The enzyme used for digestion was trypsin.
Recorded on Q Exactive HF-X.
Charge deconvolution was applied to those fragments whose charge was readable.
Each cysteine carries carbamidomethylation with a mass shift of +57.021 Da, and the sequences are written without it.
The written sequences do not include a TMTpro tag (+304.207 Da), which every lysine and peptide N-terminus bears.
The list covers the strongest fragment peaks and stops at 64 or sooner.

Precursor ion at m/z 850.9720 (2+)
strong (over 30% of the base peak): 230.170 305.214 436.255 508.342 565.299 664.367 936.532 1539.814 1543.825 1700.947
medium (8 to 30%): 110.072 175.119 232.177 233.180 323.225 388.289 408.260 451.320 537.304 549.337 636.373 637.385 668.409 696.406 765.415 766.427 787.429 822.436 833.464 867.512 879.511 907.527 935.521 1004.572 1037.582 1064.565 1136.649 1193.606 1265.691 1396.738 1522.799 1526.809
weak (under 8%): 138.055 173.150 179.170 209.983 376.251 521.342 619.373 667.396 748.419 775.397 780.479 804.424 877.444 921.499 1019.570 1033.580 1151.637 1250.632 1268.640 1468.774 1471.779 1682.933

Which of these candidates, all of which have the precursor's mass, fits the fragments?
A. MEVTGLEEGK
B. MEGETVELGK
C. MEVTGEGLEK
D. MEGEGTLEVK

MEVTGLEEGK (A).

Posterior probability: 99%
Assigned peaks:
mz,ion
305.214,intact tag
408.260,a(1)
436.255,b(1)
451.320,y(1)
508.342,y(2)
537.304,a(2)
565.299,b(2)
619.373,y(3)-H2O
636.373,a(3)
637.385,y(3)
664.367,b(3)
748.419,y(4)-H2O
765.415,b(4)
766.427,y(4)
804.424,b(5)-H2O
822.436,b(5)
879.511,y(5)
907.527,a(6)
935.521,b(6)
936.532,y(6)
1019.570,y(7)-H2O
1037.582,y(7)
1064.565,b(7)
1136.649,y(8)
1193.606,b(8)
1250.632,b(9)
1265.691,y(9)
1700.947,precursor